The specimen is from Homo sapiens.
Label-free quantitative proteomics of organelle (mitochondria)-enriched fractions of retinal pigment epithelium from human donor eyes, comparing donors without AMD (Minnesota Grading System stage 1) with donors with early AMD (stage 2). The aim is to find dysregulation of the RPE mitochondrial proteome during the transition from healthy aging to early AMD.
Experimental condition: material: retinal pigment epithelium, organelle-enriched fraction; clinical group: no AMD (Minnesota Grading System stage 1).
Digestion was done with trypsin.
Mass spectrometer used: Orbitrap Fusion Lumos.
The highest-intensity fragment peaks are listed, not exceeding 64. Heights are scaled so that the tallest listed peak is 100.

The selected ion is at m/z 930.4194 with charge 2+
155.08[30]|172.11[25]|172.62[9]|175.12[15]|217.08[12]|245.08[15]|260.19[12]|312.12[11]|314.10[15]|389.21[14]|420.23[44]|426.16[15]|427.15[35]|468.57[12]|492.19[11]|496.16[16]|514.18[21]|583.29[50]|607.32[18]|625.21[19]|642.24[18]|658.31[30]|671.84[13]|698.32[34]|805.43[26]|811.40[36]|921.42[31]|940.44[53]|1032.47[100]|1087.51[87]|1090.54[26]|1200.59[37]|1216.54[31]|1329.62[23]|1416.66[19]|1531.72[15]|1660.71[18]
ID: QAEDSELFELDYC[Carbamidomethyl]LK
Assignment confidence: 99%
Also possible: none close
PTMs: carbamidomethylation on C13
Elemental formula: C81H122N18O30S
Explained intensity: 61%
Backbone bonds with an ion: 12 of 14
Protein's organism: Homo sapiens
Residues the ladder does not order: Q1-A2, L14-K15
Identified fragments:
155.08[30] [unassigned]|172.11[25] [a2]|172.62[9] [unassigned]|175.12[15] [unassigned]|217.08[12] [internal-SE]|245.08[15] [internal-ED]|260.19[12] [y2]|312.12[11] [b3-NH3]|314.10[15] [unassigned]|389.21[14] [unassigned]|420.23[44] [y3]|426.16[15] [b4-H2O]|427.15[35] [b4-NH3]|468.57[12] [unassigned]|492.19[11] [unassigned]|496.16[16] [unassigned]|514.18[21] [b5-NH3]|583.29[50] [y4]|607.32[18] [unassigned]|625.21[19] [unassigned]|642.24[18] [b6-H2O]|658.31[30] [unassigned]|671.84[13] [unassigned]|698.32[34] [y5]|805.43[26] [unassigned]|811.40[36] [y6]|921.42[31] [parent-H2O^2+]|940.44[53] [y7]|1032.47[100] [unassigned]|1087.51[87] [y8]|1090.54[26] [unassigned]|1200.59[37] [y9]|1216.54[31] [unassigned]|1329.62[23] [y10]|1416.66[19] [y11]|1531.72[15] [y12]|1660.71[18] [y13]
Probable second peptide in the scan: TPPPPAMIPMGPAYNGYPGGYPGDVDR (3+), giving y1 175.12, y3 389.21, y6 658.31, y10 1032.47, b11 1090.54